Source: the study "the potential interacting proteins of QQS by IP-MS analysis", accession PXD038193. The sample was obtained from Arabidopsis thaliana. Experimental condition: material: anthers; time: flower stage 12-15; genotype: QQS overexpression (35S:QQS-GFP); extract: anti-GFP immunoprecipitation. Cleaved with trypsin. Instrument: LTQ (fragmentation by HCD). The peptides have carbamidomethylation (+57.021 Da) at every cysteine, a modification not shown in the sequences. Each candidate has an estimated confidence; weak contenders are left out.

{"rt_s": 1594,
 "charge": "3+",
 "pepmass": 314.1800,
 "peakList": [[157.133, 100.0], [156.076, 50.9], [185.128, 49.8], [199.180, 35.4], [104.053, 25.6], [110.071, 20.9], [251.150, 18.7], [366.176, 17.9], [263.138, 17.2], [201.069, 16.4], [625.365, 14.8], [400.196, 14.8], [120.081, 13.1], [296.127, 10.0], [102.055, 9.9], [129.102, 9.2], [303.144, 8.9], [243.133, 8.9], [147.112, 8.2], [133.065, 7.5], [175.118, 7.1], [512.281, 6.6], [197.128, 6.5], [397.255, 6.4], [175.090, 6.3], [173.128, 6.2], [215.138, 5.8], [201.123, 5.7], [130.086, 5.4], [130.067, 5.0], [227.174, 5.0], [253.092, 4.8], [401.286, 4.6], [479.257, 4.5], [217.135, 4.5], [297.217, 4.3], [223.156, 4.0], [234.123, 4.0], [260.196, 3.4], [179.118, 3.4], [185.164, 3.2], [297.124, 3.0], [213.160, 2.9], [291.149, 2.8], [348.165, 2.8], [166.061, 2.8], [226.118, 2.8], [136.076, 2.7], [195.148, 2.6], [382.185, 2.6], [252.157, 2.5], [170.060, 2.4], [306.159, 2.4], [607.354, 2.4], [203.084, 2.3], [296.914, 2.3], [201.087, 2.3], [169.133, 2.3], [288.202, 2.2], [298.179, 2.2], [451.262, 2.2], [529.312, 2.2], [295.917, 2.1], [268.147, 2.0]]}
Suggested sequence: MAILDHIK, near certain
PTMs: none
Elemental formula: C42H73N11O11S
Precursor mass error: -3.2 ppm
Share of listed intensity explained: 18%
Order not fixed by the main ion series: M1-A2
Peak assignments: 147.112: y1; 260.196: y2; 397.255: y3; 512.281: y4; 625.365: y5; 203.084: b2; 129.102: y1-H2O; 130.086: y1-NH3; 607.354: y5-H2O; 175.090: a2; 104.053: imm M; 110.071: imm H